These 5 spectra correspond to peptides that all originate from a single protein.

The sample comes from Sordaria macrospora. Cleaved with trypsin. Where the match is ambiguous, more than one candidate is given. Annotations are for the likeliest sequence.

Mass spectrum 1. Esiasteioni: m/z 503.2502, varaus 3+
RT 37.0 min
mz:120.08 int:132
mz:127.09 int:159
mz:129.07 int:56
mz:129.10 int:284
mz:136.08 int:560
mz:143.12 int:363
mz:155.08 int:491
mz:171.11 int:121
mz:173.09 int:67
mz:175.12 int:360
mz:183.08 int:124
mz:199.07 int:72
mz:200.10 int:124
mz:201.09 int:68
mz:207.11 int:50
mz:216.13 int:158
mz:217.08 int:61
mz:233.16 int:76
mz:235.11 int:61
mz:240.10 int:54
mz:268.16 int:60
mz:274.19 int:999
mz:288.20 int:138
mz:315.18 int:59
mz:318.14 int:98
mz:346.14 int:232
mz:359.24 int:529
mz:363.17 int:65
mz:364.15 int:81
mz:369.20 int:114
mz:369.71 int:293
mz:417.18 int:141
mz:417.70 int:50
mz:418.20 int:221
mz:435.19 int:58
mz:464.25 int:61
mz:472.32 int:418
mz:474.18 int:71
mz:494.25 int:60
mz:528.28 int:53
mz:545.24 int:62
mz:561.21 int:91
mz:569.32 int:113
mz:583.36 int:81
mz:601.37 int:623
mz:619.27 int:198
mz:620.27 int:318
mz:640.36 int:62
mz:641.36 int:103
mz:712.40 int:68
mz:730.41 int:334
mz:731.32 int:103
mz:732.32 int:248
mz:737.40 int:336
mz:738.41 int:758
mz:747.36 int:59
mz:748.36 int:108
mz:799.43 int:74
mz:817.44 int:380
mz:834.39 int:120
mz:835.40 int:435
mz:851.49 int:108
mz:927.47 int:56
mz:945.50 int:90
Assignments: y(5) 601.37, imm(Y) 136.08, y(3) 359.24, y(4) 472.32, y(7) 817.44, y(1) 175.12, y(6) 730.41, b(3)-H2O 346.14, b(4)-H2O 417.18, y(2) 288.20, b(2)-H2O 183.08, y(8) 945.50, y(5)-H2O 583.36, b(3) 364.15, y(7)-H2O 799.43, internal QSEE 474.18, y(6)-H2O 712.40, b(2) 201.09, a(2) 173.09, internal YAQ 363.17, b(5)-H2O 545.24, y(8)-H2O++ 464.25, b(4) 435.19, y(9)-H2O++ 528.28
Rank 1: EAYAQQSEEIALR (secure, 99%)

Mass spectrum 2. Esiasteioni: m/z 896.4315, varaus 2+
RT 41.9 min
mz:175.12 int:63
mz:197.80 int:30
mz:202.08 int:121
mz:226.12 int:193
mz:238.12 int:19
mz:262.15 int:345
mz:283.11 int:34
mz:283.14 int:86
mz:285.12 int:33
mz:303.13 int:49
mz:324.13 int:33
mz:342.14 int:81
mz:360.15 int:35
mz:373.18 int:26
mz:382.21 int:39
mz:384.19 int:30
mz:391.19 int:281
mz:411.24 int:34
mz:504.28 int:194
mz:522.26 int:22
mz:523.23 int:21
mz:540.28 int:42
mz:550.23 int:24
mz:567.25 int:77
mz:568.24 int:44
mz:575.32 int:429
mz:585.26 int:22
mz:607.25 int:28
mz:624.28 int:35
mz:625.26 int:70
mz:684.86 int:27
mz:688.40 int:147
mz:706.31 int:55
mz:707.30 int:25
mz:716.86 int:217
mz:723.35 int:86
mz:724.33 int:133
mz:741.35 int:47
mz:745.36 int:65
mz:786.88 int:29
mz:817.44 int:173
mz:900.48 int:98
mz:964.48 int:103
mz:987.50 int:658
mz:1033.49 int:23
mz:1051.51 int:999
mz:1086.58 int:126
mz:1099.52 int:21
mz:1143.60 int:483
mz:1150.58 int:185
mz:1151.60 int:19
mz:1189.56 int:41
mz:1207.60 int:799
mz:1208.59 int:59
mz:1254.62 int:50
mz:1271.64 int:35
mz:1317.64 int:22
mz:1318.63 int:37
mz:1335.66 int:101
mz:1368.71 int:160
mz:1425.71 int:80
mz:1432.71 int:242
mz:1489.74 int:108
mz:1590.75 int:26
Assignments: y(9) 1051.51, y(11) 1207.60, y(11)-CH4SO 1143.60, y(5) 575.32, y(2) 262.15, y(3) 391.19, y(13) 1432.71, y(13)++ 716.86, y(4) 504.28, internal PQ 226.12, y(10) 1150.58, y(7) 817.44, y(13)-CH4SO 1368.71, y(6) 688.40, b(8)-NH3 724.33, y(10)-CH4SO 1086.58, b(2) 202.08, y(14) 1489.74, y(8) 964.48, y(12) 1335.66, y(8)-CH4SO 900.48, b(8)-H2O 723.35, internal GPQ 283.14, b(4)-H2O 342.14, b(6)-H2O 567.25, b(7)-NH3 625.26, y(14)++ 745.36, y(1) 175.12, b(3) 303.13, b(8) 741.35, b(6)-NH3 568.24, internal PQGV 382.21, y(12)-NH3 1318.63, b(7)-H2O 624.28, b(4) 360.15, b(3)-H2O 285.12, internal TGPQ 384.19, y(15)-H2O++ 786.88, y(13)-CH4SO++ 684.86, y(3)-H2O 373.18, y(9)-H2O 1033.49, y(12)-H2O 1317.64, b(6) 585.26
Rank 1: SNTGPQGVSM[+15.9949]EIALESR (secure, 99%)

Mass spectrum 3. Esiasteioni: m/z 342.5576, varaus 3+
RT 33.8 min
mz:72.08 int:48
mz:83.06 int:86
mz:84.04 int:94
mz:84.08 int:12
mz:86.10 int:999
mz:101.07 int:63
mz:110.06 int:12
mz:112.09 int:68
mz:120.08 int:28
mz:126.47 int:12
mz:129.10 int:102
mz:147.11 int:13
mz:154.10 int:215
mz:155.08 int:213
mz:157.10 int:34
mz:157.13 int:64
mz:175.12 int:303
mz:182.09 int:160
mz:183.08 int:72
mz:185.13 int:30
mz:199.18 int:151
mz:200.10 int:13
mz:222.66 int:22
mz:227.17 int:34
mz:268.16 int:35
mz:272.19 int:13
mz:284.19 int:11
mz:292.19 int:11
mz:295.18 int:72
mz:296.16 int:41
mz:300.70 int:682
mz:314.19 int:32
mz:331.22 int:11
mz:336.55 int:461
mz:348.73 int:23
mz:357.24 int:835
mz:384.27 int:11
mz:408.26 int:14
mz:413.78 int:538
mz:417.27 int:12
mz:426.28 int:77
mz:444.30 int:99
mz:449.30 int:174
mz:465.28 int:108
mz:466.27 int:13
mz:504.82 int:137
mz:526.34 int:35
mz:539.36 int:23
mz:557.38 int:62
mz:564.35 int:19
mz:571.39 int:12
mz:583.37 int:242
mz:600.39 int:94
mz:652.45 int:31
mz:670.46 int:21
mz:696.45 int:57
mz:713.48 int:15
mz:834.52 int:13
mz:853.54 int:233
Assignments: imm(L/I) 86.10, y(6)++ 357.24, y(5)++ 300.70, y(7)++ 413.78, p-H2O+++ 336.55, y(1) 175.12, y(5)-NH3 583.37, y(8)++ 449.30, b(2)-H2O 182.09, internal LL-CO 199.18, b(5)-H2O 465.28, internal GV-CO 129.10, imm(Q-NH3) 84.04, y(5) 600.39, internal GVLR 426.28, b(2)-NH3 183.08, b(3)-H2O 295.18, imm(R-NH3) 112.09, internal AL-CO 157.13, a(1) 101.07, y(6)-NH3 696.45, imm(V) 72.08, b(3)-NH3 296.16, y(4)-NH3 526.34, internal LL 227.17, internal GV 157.10, y(2)-NH3 314.19, internal AL 185.13, y(6)-NH3++ 348.73, y(3)++ 222.66, b(6)-H2O 564.35, y(6) 713.48, b(4)-H2O 408.26, b(8)-NH3 834.52, b(2) 200.10, y(4)++ 272.19, b(5)-NH3 466.27, b(8)-H2O++ 417.27, y(5)-NH3++ 292.19, y(2) 331.22, internal LLG 284.19
Rank 1: QALLGVLRR (secure, 99%)

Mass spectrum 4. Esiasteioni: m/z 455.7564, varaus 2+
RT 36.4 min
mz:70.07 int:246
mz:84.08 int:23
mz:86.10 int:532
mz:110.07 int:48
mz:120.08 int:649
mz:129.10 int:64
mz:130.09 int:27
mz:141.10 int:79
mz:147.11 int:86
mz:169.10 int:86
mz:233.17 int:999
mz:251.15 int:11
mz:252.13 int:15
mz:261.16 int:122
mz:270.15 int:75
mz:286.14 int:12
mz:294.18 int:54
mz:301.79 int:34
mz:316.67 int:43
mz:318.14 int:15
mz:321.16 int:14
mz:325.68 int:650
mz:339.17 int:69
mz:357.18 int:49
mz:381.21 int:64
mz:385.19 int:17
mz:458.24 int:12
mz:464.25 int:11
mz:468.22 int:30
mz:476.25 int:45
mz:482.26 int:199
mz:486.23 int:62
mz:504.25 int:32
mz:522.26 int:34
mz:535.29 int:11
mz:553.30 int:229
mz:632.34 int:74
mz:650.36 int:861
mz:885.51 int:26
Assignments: a(2) 233.17, y(6) 650.36, y(6)++ 325.68, imm(F) 120.08, imm(L/I) 86.10, imm(P) 70.07, y(5) 553.30, y(4) 482.26, b(2) 261.16, y(1) 147.11, internal PA 169.10, internal PA-CO 141.10, internal PAT 270.15, y(6)-H2O 632.34, y(1)-H2O 129.10, y(3) 381.21, y(2) 294.18, internal PATS 357.18, y(6)-H2O++ 316.67, internal PATSF 504.25, y(1)-NH3 130.09, imm(K-NH3) 84.08, internal PAT-H2O 252.13, y(5)-H2O 535.29, y(4)-H2O 464.25
Rank 1: FIPATSFK (secure, 99%)

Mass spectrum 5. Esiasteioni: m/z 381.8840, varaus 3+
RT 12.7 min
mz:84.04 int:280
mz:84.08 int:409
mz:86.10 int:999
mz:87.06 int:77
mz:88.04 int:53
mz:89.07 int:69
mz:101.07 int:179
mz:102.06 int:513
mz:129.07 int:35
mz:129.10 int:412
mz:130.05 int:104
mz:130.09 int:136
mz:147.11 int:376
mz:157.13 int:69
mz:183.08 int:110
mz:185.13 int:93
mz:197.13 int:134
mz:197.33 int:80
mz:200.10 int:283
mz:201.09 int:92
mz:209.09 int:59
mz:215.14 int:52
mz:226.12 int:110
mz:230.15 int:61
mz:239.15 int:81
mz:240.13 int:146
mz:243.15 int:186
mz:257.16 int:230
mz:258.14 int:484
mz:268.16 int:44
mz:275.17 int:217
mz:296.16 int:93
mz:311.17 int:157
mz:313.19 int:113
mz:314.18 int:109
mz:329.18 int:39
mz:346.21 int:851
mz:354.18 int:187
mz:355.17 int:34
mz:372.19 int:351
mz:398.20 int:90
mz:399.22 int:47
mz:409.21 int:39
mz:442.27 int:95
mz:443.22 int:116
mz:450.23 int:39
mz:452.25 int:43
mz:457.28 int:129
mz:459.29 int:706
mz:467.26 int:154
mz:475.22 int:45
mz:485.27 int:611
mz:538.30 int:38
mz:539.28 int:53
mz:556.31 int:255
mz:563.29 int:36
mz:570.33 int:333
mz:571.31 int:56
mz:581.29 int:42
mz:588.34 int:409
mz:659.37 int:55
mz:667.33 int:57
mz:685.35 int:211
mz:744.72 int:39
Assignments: imm(L/I) 86.10, y(3) 346.21, y(4) 459.29, b(4) 485.27, imm(E) 102.06, y(2)-NH3 258.14, y(1)-H2O 129.10, imm(K-NH3) 84.08, y(5) 588.34, y(1) 147.11, b(3) 372.19, y(5)-H2O 570.33, internal AQ 200.10, imm(E-H2O) 84.04, b(5) 556.31, y(2)-H2O 257.16, y(2) 275.17, b(6) 685.35, b(3)-H2O 354.18, b(2) 243.15, imm(Q) 101.07, b(4)-H2O 467.26, y(1)-NH3 130.09, a(4) 457.28, internal LAQ 313.19, b(2)-NH3 226.12, internal AE-H2O 183.08, y(4)-NH3 442.27, internal LA 185.13, internal AE 201.09, a(1) 87.06, internal LA-CO 157.13, y(4)++ 230.15, y(5)-NH3 571.31, y(6) 659.37, b(5)-NH3 539.28, y(3)-NH3 329.18, b(5)-H2O 538.30, b(3)-NH3 355.17
Rank 1: NKELAELAQK (secure, 99%)

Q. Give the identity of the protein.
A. SEC7 domain-containing protein (SMACR_09048, A0A8S8ZE57).